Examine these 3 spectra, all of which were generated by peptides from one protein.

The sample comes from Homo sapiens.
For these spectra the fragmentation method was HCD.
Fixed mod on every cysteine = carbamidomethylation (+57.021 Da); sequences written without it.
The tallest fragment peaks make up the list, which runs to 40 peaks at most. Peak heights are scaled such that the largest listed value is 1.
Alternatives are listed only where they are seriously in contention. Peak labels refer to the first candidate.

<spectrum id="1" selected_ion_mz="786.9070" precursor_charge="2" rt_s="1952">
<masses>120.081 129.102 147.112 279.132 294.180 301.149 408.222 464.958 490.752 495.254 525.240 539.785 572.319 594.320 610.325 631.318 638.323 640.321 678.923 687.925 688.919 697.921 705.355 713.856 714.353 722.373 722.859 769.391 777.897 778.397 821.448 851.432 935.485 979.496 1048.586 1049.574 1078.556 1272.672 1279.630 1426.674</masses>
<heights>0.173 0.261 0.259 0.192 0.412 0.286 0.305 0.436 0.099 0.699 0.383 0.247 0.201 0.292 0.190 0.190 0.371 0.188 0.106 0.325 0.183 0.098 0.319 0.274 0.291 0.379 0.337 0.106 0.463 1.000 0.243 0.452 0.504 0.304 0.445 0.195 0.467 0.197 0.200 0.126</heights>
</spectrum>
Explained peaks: immonium F (120.081), y1-H2O (129.102), y1 (147.112), y2 (294.180), b3 (301.149), y3 (408.222), y4 (495.254), b5 (525.240), b10^2 (539.785), y5 (594.320), a6 (610.325), b12-H2O^2 (631.318), b6 (638.323), b12^2 (640.321), y6-NH3 (705.355), b13^2 (713.856), y13-NH3^2 (714.353), y6 (722.373), y13^2 (722.859), precursor-H2O^2 (777.897), precursor-NH3^2 (778.397), y7 (821.448), b8 (851.432), y8 (935.485), b9 (979.496), y9 (1048.586), b10 (1078.556), y11 (1272.672), b12 (1279.630)
Top candidate: KGDSHLNVQVSNFK
Posterior probability: 99%
Runners-up: none found

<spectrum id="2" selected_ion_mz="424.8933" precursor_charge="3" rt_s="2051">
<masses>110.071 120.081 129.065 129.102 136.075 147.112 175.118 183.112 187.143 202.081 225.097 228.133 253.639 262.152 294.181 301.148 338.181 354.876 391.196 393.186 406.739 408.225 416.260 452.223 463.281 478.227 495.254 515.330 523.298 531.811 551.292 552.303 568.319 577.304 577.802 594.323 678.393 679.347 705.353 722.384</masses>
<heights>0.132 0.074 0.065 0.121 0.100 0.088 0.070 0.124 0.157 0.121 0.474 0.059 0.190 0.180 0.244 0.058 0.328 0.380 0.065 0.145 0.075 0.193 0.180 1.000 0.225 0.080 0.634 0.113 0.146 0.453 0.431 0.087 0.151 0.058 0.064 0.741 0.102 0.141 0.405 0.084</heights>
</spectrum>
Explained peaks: immonium H (110.071), immonium F (120.081), y1-H2O (129.102), y1 (147.112), internal SN (202.081), b2 (225.097), internal LN (228.133), y2 (294.181), internal VSN (301.148), b3 (338.181), y3-NH3 (391.196), y3 (408.225), b4 (452.223), y4-NH3 (478.227), y4 (495.254), a5 (523.298), b5 (551.292), y5 (594.323), b6 (679.347), y6-NH3 (705.353), y6 (722.384)
Top candidate: SHLNVQVSNFK
Posterior probability: 99%
Runners-up: none found

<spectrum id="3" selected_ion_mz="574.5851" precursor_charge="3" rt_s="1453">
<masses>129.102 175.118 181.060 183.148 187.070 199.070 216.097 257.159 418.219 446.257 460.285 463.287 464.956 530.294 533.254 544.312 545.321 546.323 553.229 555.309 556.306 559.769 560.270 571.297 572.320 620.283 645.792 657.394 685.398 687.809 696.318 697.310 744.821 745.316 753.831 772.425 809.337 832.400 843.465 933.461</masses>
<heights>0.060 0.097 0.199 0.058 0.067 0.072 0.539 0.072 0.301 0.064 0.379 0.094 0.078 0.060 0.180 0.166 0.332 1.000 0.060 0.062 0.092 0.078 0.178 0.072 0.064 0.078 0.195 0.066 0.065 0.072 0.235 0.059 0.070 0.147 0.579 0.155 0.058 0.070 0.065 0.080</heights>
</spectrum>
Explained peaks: y1 (175.118), internal DA (187.070), b2-NH3 (199.070), b2 (216.097), y3 (418.219), y10^2 (559.769), y12^2 (645.792), y13-NH3^2 (687.809), y13^2 (696.318), y14-H2O^2 (744.821), y14-NH3^2 (745.316), y14^2 (753.831), y7 (832.400), y8 (933.461)
Top candidate: SQDTGDANTNGKDWGR
Posterior probability: 99%
Runners-up: none found

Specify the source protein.
Protein LYRIC (MTDH, Q86UE4).

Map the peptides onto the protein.
KGDSHLNVQVSNFK (248-261), SHLNVQVSNFK (251-261), SQDTGDANTNGKDWGR (323-338).

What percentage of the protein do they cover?
The covered part amounts to 30 of 582 residues (5%).